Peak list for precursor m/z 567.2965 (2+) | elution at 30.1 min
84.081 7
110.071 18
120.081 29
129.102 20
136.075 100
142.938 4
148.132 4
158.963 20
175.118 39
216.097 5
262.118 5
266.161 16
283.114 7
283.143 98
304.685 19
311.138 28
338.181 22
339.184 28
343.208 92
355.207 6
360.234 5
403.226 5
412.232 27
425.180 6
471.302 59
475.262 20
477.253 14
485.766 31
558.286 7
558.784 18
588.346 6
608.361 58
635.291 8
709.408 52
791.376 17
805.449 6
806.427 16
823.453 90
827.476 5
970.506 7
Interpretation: YFNTHKPAR (99%)
Monoisotopic mass: 1132.5778 Da
Mass error: +0.6 ppm
Backbone bonds with an ion: 7 of 8
Source protein: Protein HMF1 (HMF1, P40037)
Protein positions: 97-105
Taxon: Saccharomyces cerevisiae
Neutral mass: 1132.578 Da
Peak assignments:
- y1, 175.118
- y3, 343.208
- y4, 471.302
- y5, 608.361
- y5²⁺, 304.685
- y6, 709.408
- y6²⁺, 355.207
- y7, 823.453
- y7²⁺, 412.232
- y8²⁺, 485.766
- b2, 311.138
- b3, 425.180
- b6, 791.376
- y7-NH3, 806.427
- y7-H2O²⁺, 403.226
- y8-NH3²⁺, 477.253
- a2, 283.143
- p-H2O²⁺, 558.286
- p-NH3²⁺, 558.784
- NT internal, 216.097
- FN internal, 262.118
- HK internal, 266.161
- immonium K-NH3, 84.081
- immonium H, 110.071
- immonium F, 120.081
- immonium Y, 136.075

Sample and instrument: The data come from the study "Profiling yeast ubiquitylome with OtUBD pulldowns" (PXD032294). The sample was sourced from Saccharomyces cerevisiae. Recorded for this sample: material: whole cell lysate, affinity pulldown eluate; medium: YPD; time: mid-exponential phase. The peptides result from digestion with trypsin. Data were collected on Q Exactive.